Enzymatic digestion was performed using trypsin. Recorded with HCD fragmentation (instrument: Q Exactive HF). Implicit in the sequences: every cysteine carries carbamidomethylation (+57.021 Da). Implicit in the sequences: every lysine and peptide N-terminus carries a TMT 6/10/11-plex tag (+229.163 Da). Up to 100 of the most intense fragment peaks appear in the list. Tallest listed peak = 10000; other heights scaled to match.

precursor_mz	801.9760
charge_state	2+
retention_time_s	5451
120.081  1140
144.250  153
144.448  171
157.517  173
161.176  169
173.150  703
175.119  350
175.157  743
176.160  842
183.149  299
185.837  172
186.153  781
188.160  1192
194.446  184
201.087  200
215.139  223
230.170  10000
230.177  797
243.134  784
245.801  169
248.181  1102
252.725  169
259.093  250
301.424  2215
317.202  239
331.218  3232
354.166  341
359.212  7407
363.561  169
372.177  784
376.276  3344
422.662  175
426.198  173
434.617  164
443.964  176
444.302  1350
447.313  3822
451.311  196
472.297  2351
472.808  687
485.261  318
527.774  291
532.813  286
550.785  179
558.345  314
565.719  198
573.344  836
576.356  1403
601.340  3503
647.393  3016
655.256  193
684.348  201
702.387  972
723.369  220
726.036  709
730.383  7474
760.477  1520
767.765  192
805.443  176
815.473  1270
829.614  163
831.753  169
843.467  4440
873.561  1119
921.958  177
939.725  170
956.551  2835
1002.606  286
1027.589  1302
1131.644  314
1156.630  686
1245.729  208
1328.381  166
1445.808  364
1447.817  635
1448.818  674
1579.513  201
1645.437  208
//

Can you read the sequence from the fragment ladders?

A precursor at m/z 801.9760 with charge 2+ means a neutral mass of 1601.937 Da.

The y-ion series, read from the C-terminus, with a start of 19.018 (water plus a proton):
y1 376.276: +357.258 = K(+229.16)
y2 447.313: +71.037 = A
y3 576.356: +129.043 = E
y4 647.393: +71.037 = A
y5 760.477: +113.084 = L/I
y6 873.561: +113.084 = L/I
y7 1002.606: +129.045 = E
y8 1131.644: +129.038 = E
Gap between the last y ion and the whole peptide (MH+): 471.30 = tentatively E + L/I, after taking off the terminal +229.16, order unknown

b ladder, read from the N-terminal end, beginning with a proton (1.007):
b1 359.212: +358.205 = E with the terminal +229.16
b2 472.297: +113.085 = L/I
b3 601.340: +129.043 = E
b4 730.383: +129.043 = E
b5 843.467: +113.084 = L/I
b6 956.551: +113.084 = L/I
b7 1027.589: +71.038 = A
b8 1156.630: +129.041 = E
The last b ion falls 428.30 short of MH+ minus water, which corresponds to tentatively A + K(+229.16), order unknown

Match = EIEELLAEAK, mass (calc.) = 1601.928 Da. The masses do not tell L from I, so that choice is not read from the ladders.

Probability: 99%
Explained peaks: 376.276 is y1; 447.313 is y2; 576.356 is y3; 647.393 is y4; 760.477 is y5; 873.561 is y6; 1002.606 is y7; 1131.644 is y8; 359.212 is b1; 472.297 is b2; 601.340 is b3; 730.383 is b4; 843.467 is b5; 956.551 is b6; 1027.589 is b7; 1156.630 is b8; 558.345 is y3-H2O; 331.218 is a1; 444.302 is a2; 573.344 is a3; 702.387 is a4; 815.473 is a5; 201.087 is internal AE; 215.139 is internal IE-CO; 243.134 is internal IE; 259.093 is internal EE; 354.166 is internal IEE-H2O; 372.177 is internal IEE; 485.261 is internal IEEL; 230.170 is whole tag